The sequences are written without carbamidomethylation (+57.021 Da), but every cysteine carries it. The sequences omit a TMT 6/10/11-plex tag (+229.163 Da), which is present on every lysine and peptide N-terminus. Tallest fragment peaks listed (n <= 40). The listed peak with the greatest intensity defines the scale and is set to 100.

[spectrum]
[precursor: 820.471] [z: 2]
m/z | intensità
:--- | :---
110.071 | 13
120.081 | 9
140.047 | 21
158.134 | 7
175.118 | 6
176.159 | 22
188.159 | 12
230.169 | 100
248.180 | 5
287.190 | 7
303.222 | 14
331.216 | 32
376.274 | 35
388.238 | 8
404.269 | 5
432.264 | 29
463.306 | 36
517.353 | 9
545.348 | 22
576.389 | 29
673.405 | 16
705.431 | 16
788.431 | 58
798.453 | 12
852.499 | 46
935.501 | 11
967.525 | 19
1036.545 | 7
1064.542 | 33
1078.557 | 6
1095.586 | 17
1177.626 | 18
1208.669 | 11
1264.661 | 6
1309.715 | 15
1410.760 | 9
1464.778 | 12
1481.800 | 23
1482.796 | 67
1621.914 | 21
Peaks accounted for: 120.081 -> F immonium | 230.169 -> intact tag | 303.222 -> a1+ | 331.216 -> b1+ | 376.274 -> y1+ | 404.269 -> a2+ | 432.264 -> b2+ | 463.306 -> y2+ | 517.353 -> a3+ | 545.348 -> b3+ | 576.389 -> y3+ | 673.405 -> b4+ | 705.431 -> y4+ | 788.431 -> b5+ | 852.499 -> y5+ | 935.501 -> b6+ | 967.525 -> y6+ | 1036.545 -> a7+ | 1064.542 -> b7+ | 1078.557 -> y7-NH3+ | 1095.586 -> y7+ | 1177.626 -> b8+ | 1208.669 -> y8+ | 1264.661 -> b9+ | 1309.715 -> y9+
Best candidate: TTLQDFELSK - confident, 99%
Formula: C68[13C]8H124N14[15N]2O23 | Theoretical neutral mass: 1638.9234 Da | Intensity explained: 71% | Source protein: Uncharacterized protein (NEMVEDRAFT_v1g230515, A7SM62) | Species: Nematostella vectensis

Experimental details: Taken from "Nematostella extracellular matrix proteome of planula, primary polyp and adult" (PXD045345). The material is from Nematostella vectensis. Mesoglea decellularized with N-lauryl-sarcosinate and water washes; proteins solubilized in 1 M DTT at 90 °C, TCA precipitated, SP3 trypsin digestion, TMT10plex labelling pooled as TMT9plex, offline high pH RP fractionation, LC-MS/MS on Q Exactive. Sample conditions: material: decellularized mesoglea (extracellular matrix). The protein sample was treated with trypsin for digestion. Measurements were performed with Q Exactive as the instrument.